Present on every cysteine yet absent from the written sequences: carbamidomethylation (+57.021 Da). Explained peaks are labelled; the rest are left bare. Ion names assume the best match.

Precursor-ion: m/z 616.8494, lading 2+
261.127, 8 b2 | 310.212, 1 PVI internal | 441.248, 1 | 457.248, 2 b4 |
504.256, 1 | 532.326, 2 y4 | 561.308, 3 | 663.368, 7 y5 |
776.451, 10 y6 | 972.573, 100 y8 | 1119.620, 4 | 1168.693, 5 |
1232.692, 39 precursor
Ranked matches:
1) LM(ox)PVIMIIMR	near certain, 99%
Elemental formula: C55H101N13O12S3
Calculated monoisotopic mass: 1231.6855 Da
Precursor mass error: -1.0 ppm
Share of listed intensity explained: 92%
Cleavages seen: 4 of 9
Organism: Mus musculus
Order not fixed by the main ion series: L1-M2, P3-V4, I7-R10

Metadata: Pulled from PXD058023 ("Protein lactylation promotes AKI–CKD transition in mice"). Origin (species): Mus musculus. Conditions of this sample: material: kidney. Proteins were digested with trypsin. The instrument in this experiment was timsTOF Pro. Multiply charged fragments may be listed at their singly charged m/z, since the data were charge-deconvoluted.